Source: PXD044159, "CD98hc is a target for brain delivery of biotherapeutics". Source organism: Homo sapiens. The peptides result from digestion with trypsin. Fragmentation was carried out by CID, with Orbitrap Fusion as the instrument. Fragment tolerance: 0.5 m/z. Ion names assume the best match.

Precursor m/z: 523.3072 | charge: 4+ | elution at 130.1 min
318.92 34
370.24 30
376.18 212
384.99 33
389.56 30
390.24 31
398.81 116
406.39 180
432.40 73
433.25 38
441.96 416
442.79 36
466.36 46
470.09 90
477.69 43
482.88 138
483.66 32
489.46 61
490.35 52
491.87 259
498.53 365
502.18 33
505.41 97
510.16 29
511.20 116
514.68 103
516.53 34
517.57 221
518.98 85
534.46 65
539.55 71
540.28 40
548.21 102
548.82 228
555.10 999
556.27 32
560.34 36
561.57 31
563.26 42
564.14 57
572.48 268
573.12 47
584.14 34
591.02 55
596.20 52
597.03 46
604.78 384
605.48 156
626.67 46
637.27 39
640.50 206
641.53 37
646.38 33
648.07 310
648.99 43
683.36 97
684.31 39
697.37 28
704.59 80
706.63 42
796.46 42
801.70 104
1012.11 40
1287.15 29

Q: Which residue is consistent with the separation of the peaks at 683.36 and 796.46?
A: The gap comes to 113.10. The residue that fits is leucine or isoleucine (L/I), residue mass 113.08.

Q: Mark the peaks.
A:
y1: 376.18
y2: 489.46
y3: 560.34
y5^2: 406.39
y7^2: 498.53
y8^2: 555.10
y10^2: 648.07
y11^2: 704.59
y11^3: 470.09
b7: 683.36
b8: 796.46
b8^2: 398.81
b10^2: 491.87
b11^2: 548.21
b13^2: 640.50
b15^3: 511.20
b16^2: 801.70
b17^3: 572.48
b5-NH3: 510.16
b10-H2O^2: 482.88
y6^2 or b9^2: 441.96
b12^2 or y9^2: 604.78
precursor-H2O^4: 518.98
b7 13C: 684.31

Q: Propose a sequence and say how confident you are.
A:
* GHQGFGVLSVILANHAIK(+229.16): 99%

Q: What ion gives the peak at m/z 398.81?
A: m/z 398.81, ion b8^2, the first 8 residues (GHQGFGVL), charge 2+.

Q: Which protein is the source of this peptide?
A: E3 ubiquitin-protein ligase UBR4 (UBR4, Q5T4S7), residues 465 to 482.

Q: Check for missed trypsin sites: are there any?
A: No missed sites.

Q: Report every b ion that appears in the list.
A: b7, b8, b10, b11, b13, b15, b16 and b17.